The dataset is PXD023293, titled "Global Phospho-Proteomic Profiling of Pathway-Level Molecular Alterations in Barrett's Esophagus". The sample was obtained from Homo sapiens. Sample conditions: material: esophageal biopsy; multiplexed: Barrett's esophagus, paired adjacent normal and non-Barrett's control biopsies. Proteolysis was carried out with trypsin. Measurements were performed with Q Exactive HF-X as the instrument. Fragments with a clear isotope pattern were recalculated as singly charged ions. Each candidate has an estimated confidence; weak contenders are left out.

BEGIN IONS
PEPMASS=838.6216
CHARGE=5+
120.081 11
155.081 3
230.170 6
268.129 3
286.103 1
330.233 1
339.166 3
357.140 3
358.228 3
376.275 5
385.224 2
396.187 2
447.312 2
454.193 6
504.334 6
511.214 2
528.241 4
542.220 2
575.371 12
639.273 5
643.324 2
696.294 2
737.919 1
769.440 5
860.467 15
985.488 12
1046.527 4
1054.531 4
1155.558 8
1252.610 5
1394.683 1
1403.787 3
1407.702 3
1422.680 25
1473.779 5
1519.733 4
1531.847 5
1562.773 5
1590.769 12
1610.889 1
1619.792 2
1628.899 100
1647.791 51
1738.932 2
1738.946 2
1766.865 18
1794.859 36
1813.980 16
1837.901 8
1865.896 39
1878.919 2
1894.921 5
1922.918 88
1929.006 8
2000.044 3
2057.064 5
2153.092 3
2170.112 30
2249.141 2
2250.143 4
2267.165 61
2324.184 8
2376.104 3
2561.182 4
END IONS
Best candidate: (+229.16)-GAP(+15.99)GDRGEP(+15.99)GPP(+15.99)GPAGFAGPP(+15.99)GADGQPGAK(+229.16)GEP(+15.99)GDAGAK(+229.16) (prob. 70%) or another sequence or form (prob. 30%)
Measured neutral mass: 4188.072 Da
Peak labels:
  120.081 immonium F
  155.081 internal GP
  230.170 intact tag
  268.129 internal P(+15.99)GP
  286.103 internal P(+15.99)GD
  330.233 a2
  339.166 internal P(+15.99)GPA
  357.140 internal AP(+15.99)GD
  358.228 b2
  376.275 y1
  396.187 internal P(+15.99)GPAG
  447.312 y2
  454.193 internal PP(+15.99)GAD
  504.334 y3
  511.214 internal PP(+15.99)GADG
  542.220 internal P(+15.99)GADGQ
  575.371 y4
  643.324 b5
  737.919 y11²⁺
  769.440 internal PGAK(+229.16)GE
  860.467 y7
  985.488 b8
  1046.527 y9
  1155.558 b10
  1252.610 b11
  1394.683 a13
  1403.787 y10
  1422.680 b13
  1519.733 b14
  1531.847 y12
  1562.773 a15
  1590.769 b15
  1610.889 y13-H2O
  1619.792 a16
  1628.899 y13
  1647.791 b16
  1738.946 y14-H2O
  1766.865 a17
  1794.859 b17
  1813.980 y15
  1837.901 a18
  1865.896 b18
  1894.921 a19
  1922.918 b19
  1929.006 y16
  2000.044 y17
  2057.064 y18
  2153.092 y19-NH3
  2170.112 y19
  2249.141 y20-H2O
  2250.143 y20-NH3
  2267.165 y20
  2324.184 y21
  2376.104 b24
  2561.182 b26